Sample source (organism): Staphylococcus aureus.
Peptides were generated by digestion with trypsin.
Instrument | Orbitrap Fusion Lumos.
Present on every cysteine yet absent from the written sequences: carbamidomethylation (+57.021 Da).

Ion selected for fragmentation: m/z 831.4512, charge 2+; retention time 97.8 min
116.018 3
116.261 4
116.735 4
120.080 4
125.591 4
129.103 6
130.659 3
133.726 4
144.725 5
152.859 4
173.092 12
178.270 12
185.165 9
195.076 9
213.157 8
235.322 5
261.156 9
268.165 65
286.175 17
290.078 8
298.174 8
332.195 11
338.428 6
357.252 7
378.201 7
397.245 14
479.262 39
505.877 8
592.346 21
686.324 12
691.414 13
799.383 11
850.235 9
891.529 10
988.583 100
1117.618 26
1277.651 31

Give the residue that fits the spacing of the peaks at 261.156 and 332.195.
Gap of 71.039 observed, consistent with residue mass 71.037 for alanine (A).

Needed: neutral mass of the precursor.
Multiplying (m/z − 1.00728) by 2 gives a neutral mass of 1660.888 Da.

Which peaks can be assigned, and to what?
y2 = 261.156 | y3 = 332.195 | y4 = 479.262 | y5 = 592.346 | y6 = 691.414 | y8 = 891.529 | y9 = 988.583 | y10 = 1117.618 | y11 = 1277.651 | b2 = 173.092 | b3 = 286.175 | y1-H2O = 129.103 | b3-H2O = 268.165 | int(CE) = 290.078 | int(PSL) = 298.174 | int(PSLV) = 397.245 | imm. F = 120.080

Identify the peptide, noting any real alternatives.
{"ATIVCEPSLVIFANK": "99%"}

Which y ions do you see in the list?
y2, y3, y4, y5, y6, y8, y9, y10 and y11.

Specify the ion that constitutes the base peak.
m/z 988.583 is due to y9, that is, the last 9 residues (PSLVIFANK), charge 1+.

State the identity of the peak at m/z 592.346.
The peak at m/z 592.346 is assigned to y5, which represents the last 5 residues (IFANK), charge 1+.

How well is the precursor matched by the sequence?
With a calculated m/z of 831.4502, the error comes to +1.2 ppm.